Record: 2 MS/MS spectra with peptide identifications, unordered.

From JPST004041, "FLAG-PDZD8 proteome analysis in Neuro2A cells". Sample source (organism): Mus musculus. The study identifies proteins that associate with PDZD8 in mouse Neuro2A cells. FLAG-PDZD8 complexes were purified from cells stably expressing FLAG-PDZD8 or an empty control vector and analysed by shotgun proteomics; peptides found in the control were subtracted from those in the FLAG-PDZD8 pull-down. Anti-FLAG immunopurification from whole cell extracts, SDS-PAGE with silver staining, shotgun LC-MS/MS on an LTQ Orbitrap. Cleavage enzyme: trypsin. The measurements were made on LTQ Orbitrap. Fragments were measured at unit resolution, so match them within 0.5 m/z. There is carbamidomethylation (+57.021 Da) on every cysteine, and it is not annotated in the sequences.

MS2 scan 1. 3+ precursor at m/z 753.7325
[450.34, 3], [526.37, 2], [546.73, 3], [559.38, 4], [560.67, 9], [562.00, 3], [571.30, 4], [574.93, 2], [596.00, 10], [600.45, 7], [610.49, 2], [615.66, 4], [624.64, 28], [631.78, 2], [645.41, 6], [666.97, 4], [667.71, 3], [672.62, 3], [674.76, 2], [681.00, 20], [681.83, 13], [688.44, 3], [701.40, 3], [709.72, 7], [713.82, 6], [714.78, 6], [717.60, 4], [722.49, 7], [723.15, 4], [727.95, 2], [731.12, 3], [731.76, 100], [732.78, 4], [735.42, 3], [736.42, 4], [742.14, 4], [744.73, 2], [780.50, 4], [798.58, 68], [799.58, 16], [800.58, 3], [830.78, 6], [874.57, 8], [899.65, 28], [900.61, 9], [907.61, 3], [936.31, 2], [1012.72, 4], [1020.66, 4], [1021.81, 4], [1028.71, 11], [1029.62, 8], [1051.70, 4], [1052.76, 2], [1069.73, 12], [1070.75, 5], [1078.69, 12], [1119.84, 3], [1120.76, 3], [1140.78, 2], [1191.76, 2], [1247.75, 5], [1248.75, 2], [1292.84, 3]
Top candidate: DQTDGKYVLVAGITPTPLGEGK (99%)
Formula: C100H163N25O34 | Precursor mass error: -1.7 ppm | Intensity explained: 66% | Bonds covered: 11 of 21 | From protein: Monofunctional C1-tetrahydrofolate synthase, mitochondrial (Mthfd1l, Q3V3R1) | Protein positions: 407-428 | Measured neutral mass: 2258.176 Da
Marked peaks: 560.67: b10 2+ | 596.00: b11 2+ | 600.45: y6 | 624.64: b12 2+ | 645.41: b6 | 681.00: b13 2+ | 701.40: y7 | 731.76: b14 2+ | 798.58: y8 | 799.58: y8 isotope | 899.65: y9 | 907.61: b8 | 1012.72: y10 | 1020.66: b9 | 1028.71: b20 2+ | 1051.70: y11-H2O | 1052.76: y11-H2O isotope | 1069.73: y11 | 1070.75: y11 isotope | 1140.78: y12 | 1247.75: b12 | 1248.75: b12 isotope

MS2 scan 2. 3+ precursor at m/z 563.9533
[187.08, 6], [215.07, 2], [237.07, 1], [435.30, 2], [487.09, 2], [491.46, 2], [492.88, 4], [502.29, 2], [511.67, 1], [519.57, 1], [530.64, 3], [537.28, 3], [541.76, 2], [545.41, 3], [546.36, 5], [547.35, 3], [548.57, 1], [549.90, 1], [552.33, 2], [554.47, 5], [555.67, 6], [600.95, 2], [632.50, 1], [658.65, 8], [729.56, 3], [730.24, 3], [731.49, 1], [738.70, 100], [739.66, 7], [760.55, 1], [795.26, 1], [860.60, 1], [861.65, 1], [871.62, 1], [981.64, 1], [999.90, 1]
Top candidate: TICDSSVSTHDLKVK (90%)
Formula: C70H120N20O26S | Precursor mass error: -1.3 ppm | Intensity explained: 60% | Bonds covered: 1 of 14 | From protein: Tyrosine-protein kinase (Jak1, Q3URU8) | Protein positions: 255-269 | Measured neutral mass: 1688.838 Da
Marked peaks: 187.08: a2 | 215.07: b2 | 492.88: y13 3+ | 738.70: y13 2+